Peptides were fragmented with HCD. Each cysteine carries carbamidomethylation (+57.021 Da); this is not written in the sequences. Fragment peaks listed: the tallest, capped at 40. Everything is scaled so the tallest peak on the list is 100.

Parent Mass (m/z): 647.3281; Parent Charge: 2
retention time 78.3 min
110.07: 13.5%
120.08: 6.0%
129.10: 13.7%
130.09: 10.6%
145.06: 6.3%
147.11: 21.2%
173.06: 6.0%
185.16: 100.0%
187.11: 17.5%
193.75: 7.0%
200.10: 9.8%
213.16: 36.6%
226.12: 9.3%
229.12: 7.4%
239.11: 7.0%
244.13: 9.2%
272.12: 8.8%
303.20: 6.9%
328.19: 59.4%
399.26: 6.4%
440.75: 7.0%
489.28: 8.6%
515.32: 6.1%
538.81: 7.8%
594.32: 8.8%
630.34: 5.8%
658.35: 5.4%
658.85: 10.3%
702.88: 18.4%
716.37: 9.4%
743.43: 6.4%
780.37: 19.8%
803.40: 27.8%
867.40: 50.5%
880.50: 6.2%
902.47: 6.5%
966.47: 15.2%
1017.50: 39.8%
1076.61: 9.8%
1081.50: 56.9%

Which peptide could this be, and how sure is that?
* VIDVSGSM(ox)WGVK 99%

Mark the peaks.
147.11 y1+; 303.20 y3+; 489.28 y4+; 780.37 y7+; 867.40 y8+; 966.47 y9+; 1081.50 y10+; 213.16 b2+; 328.19 b3+; 129.10 y1-H2O+; 130.09 y1-NH3+; 716.37 y7-CH4SO+; 803.40 y8-CH4SO+; 902.47 y9-CH4SO+; 1017.50 y10-CH4SO+; 185.16 a2+; 145.06 SG internal; 187.11 VS internal; 226.12 VSG-H2O internal; 229.12 ID internal; 244.13 VSG internal

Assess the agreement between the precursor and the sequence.
The theoretical value, m/z 647.3290, yields a relative error of -1.4 ppm.

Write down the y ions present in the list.
y1, y3, y4, y7, y8, y9 and y10.

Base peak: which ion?
What appears at m/z 185.16 is a2+, namely the first 2 residues (VI), charge 1+, minus CO.